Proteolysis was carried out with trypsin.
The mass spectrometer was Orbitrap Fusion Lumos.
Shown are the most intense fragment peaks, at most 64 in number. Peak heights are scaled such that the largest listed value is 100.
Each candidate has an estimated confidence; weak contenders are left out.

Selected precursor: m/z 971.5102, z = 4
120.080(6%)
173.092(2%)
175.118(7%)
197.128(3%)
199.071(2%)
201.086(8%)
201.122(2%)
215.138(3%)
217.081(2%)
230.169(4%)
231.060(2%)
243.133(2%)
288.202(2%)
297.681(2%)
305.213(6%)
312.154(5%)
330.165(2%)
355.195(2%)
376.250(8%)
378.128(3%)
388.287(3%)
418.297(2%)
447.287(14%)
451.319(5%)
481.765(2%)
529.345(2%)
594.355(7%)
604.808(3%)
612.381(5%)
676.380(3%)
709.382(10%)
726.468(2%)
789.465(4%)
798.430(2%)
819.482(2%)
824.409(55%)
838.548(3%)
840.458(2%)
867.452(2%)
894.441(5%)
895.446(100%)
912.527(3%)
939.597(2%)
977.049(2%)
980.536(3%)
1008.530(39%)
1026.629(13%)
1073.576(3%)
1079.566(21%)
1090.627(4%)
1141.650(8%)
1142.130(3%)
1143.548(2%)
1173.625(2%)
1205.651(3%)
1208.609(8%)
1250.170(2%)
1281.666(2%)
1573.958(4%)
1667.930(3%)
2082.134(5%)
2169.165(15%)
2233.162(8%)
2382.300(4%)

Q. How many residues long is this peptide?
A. Residues: 29.

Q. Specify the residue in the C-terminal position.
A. Arginine, symbol R.

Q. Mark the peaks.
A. 175.118 [y1], 288.202 [y2], 529.345 [y4], 676.380 [y5], 789.465 [y6], 1090.627 [y9], 1205.651 [y10], 819.482 [y11++], 1073.576 [y15++], 2233.162 [y16], 1173.625 [y17++], 1281.666 [y19++], 376.250 [b1], 447.287 [b2], 594.355 [b3], 709.382 [b4], 824.409 [b5], 895.446 [b6], 1008.530 [b7], 1079.566 [b8], 1208.609 [b9], 612.381 [y5-CH4SO], 838.548 [y7-CH4SO], 939.597 [y8-CH4SO], 1026.629 [y9-CH4SO], 1141.650 [y10-CH4SO], 1573.958 [y11-CH4SO], 2082.134 [y15-CH4SO], 2169.165 [y16-CH4SO], 867.452 [a6], 980.536 [a7], 173.092 [AE-CO internal], 197.128 [TL-H2O internal], 199.071 [DT-H2O internal], 201.086 [AE internal], 201.122 [LS internal], 215.138 [TL internal], 217.081 [DT internal], 231.060 [DD internal], 243.133 [EL internal], 312.154 [LDT-H2O internal], 330.165 [LDT internal], 378.128 [FDD internal], 798.430 [SYK(+304.21)D internal], 120.080 [imm F], 305.213 [intact tag]

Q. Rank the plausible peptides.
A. (+304.21)-AAFDDAIAELDTLSEESYK(+304.21)DSTLIM(+15.99)QLLR
Est. probability: 99%

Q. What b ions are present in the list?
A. b1, b2, b3, b4, b5, b6, b7, b8 and b9.